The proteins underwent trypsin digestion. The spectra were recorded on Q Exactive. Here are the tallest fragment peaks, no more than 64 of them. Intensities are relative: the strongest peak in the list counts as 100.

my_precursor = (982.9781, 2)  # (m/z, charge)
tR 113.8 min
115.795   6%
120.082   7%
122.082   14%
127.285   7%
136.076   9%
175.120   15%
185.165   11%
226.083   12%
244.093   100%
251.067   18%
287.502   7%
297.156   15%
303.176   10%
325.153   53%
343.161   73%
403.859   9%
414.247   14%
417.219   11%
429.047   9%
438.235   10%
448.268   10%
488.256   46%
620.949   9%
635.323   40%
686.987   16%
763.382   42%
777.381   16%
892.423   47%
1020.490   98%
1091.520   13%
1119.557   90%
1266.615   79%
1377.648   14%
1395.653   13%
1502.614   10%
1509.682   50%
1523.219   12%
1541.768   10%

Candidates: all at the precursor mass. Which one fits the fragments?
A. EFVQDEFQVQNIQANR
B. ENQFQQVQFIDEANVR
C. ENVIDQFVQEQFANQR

Option C.

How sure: 0.99
Labelled peaks: 120.08 immonium F; 175.12 y1; 226.08 b2-18; 244.09 b2; 303.18 y2; 325.15 b3-18; 343.16 b3; 417.22 y3; 438.24 b4-18; 488.26 y4; 635.32 y5; 763.38 y6; 892.42 y7; 1020.49 y8; 1119.56 y9; 1266.62 y10; 1377.65 y11-17; 1509.68 y12